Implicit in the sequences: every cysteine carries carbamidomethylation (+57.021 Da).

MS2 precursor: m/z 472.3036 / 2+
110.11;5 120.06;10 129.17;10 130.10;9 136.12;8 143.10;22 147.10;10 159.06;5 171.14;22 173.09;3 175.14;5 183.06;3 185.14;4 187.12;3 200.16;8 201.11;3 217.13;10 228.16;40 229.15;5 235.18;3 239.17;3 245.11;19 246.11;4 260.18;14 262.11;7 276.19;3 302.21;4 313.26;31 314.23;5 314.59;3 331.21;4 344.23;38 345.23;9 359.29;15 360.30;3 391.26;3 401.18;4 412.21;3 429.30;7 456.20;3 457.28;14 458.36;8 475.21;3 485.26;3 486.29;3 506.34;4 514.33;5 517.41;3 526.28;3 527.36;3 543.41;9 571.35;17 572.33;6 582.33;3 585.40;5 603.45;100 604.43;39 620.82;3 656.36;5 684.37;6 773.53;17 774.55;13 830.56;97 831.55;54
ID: IGGIPFVLK
Match confidence: secure, 99%
PTMs: none
Matched intensity: 61%
Cleavages seen: 8 of 8
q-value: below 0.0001
Protein match: Dihydroxy-acid dehydratase (ilvD, A9A271)
Order taken from the database: none
Interpreted peaks: 147.10 = y1; 260.18 = y2; 359.29 = y3; 506.34 = y4; 603.45 = y5; 302.21 = y5 2+; 773.53 = y7; 830.56 = y8; 171.14 = b2; 228.16 = b3; 585.40 = b6; 684.37 = b7; 129.17 = y1-H2O; 143.10 = a2; 200.16 = a3; 120.06 = imm F; 360.30 = y3 M+1; 604.43 = y5 M+1; 831.55 = y8 M+1

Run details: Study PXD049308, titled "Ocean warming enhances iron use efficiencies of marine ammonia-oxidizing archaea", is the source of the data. Sample: Nitrosopumilus maritimus SCM1. Conditions of this sample: strain: SCM1; material: whole cells; medium: trace metal clean medium with 1 mM ammonia. Digest: trypsin. Data were collected on Orbitrap Fusion. Low-resolution MS/MS; allow 0.5 m/z on fragment masses.